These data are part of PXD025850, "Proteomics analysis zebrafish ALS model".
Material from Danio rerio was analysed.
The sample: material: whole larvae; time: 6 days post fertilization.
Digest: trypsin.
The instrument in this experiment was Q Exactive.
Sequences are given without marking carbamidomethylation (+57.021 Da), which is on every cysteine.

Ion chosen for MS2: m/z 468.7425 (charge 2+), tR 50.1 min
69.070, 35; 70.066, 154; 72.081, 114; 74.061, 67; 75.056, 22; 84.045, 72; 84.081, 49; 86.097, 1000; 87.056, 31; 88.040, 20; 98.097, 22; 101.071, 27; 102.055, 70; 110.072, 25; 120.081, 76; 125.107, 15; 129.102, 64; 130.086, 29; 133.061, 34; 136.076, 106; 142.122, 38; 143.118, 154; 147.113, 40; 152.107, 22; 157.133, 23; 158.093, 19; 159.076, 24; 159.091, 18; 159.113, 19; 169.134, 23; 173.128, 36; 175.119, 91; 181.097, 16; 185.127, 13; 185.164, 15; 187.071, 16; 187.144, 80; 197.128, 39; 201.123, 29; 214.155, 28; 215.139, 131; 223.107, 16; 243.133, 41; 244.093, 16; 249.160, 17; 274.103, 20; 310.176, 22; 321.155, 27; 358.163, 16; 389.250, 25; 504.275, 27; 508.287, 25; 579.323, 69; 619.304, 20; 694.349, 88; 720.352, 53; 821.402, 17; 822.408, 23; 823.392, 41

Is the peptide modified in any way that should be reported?
No modification to report.

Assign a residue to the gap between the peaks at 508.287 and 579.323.
Gap 71.036: alanine (A), residue mass 71.037.

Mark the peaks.
175.119 is y1 +R, 508.287 is y4 +GIY, 579.323 is y5 +A, 694.349 is y6 +D, 823.392 is y7 +E, 243.133 is b2 +IE, 358.163 is b3 +D, 158.093 is y1-NH3, 321.155 is y2-NH3, 215.139 is a2, 159.076 is int. DA-CO, 187.071 is int. DA, 244.093 is int. DAG, 84.045 is immonium E-H2O, 86.097 is immonium L/I, 88.040 is immonium D, 102.055 is immonium E, 136.076 is immonium Y

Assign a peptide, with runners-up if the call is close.
IEDAGIYR [98%]

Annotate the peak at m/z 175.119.
The ion y1 gives the peak at m/z 175.119; it corresponds to the last residue (R), charge 1+.

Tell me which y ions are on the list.
y1, y4, y5, y6 and y7.

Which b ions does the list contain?
b2 and b3.